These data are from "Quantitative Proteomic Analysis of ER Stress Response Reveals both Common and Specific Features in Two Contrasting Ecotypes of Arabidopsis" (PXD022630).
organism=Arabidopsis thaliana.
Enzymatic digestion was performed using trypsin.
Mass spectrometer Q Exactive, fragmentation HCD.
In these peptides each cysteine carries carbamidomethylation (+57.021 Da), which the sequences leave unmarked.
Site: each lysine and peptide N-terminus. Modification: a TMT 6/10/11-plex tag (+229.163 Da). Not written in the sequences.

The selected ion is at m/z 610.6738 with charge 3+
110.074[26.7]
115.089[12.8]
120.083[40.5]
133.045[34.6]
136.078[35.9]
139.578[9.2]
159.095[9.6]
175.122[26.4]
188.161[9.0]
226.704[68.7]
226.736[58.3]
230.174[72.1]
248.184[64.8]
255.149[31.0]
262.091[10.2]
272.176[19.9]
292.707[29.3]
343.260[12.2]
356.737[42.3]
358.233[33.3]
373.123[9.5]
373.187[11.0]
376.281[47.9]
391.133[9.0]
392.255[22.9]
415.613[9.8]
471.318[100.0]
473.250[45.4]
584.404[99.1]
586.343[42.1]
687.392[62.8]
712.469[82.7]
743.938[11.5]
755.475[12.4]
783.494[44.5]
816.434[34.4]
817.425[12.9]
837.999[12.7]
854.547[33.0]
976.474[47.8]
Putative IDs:
  QILQAACETLSNPR, near certain
Modifications: only the fixed ones; Monoisotopic mass: 1828.9668 Da; Error: +17.9 ppm; Explained intensity: 60%; Bonds covered: 12 of 13; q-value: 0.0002; Residues the ladder does not order: S11-N12
Fragment assignments:
| m/z | ion |
|---|---|
| 133.045 | imm(C(cam)) |
| 175.122 | y1 |
| 230.174 | tag ion |
| 255.149 | y2-NH3 |
| 272.176 | y2 |
| 358.233 | b1 |
| 373.123 | int(CET-H2O) |
| 391.133 | int(CET) |
| 471.318 | b2 |
| 473.250 | y4 |
| 584.404 | b3 |
| 586.343 | y5 |
| 687.392 | y6 |
| 712.469 | b4 |
| 783.494 | b5 |
| 816.434 | y7 |
| 817.425 | y7 isotope |
| 854.547 | b6 |
| 976.474 | y8 |